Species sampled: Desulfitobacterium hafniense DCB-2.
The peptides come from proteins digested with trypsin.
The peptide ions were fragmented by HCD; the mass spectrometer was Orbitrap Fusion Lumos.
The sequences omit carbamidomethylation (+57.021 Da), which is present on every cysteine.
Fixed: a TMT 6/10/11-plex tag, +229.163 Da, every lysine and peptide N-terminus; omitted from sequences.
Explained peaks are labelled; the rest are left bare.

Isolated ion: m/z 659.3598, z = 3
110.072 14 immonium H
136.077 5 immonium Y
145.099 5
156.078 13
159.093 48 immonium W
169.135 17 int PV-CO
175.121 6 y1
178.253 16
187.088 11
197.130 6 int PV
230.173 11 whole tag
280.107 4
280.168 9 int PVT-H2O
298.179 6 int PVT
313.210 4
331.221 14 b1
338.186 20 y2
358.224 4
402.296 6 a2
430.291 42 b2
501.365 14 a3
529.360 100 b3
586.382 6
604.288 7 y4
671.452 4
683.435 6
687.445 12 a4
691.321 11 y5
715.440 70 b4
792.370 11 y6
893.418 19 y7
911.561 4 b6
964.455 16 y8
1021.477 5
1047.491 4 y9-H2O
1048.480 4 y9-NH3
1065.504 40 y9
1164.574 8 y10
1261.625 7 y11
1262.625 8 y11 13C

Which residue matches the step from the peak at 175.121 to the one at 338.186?
Observed 163.065, residue mass 163.063, matched to tyrosine (Y).

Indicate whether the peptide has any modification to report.
Modifications to report: none.

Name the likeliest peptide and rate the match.
  TVVWPVTATTSHEYR 0.99

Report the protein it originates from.
DUF2812 domain-containing protein (Dhaf_1679, B8FPR1), residues 306 to 320.

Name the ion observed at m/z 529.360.
m/z 529.360 represents b3, namely the first 3 residues (TVV), charge 1+.